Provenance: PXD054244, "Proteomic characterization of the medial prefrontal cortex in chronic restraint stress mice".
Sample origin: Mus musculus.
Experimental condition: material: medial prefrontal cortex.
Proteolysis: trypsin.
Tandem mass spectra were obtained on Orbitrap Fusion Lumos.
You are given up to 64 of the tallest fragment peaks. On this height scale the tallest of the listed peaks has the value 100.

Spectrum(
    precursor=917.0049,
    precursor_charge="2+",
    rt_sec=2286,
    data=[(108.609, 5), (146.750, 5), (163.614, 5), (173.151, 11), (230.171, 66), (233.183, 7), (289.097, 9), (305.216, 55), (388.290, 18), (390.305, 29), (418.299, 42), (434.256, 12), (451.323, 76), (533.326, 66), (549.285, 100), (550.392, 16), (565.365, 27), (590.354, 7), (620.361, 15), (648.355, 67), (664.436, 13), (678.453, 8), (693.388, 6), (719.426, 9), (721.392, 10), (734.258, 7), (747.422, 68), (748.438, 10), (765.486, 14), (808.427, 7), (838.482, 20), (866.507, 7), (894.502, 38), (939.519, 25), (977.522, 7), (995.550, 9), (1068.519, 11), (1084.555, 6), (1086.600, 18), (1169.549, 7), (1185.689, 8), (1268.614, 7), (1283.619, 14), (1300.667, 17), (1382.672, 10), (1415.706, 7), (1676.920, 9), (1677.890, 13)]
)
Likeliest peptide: [TMTpro]-EDVVFTC[Carbamidomethyl]QVK[TMTpro] (0.90)
Mods: a TMTpro tag on the N-terminus, carbamidomethylation on C7 and a TMTpro tag on K10
Formula: C69[13C]14H135N15[15N]4O24S
Explained intensity: 56%
Cleavages seen: 9 of 9
Observed mass: 1831.995 Da
Stretches of unproven order: none
Peak labels: 289.097 = int. C[Carbamidomethyl]Q, 305.216 = tag ion, 434.256 = b1, 451.323 = y1, 549.285 = b2, 550.392 = y2, 620.361 = a3, 648.355 = b3, 678.453 = y3, 719.426 = a4, 747.422 = b4, 838.482 = y4, 894.502 = b5, 939.519 = y5, 977.522 = b6-H2O, 995.550 = b6, 1086.600 = y6, 1283.619 = b8, 1382.672 = b9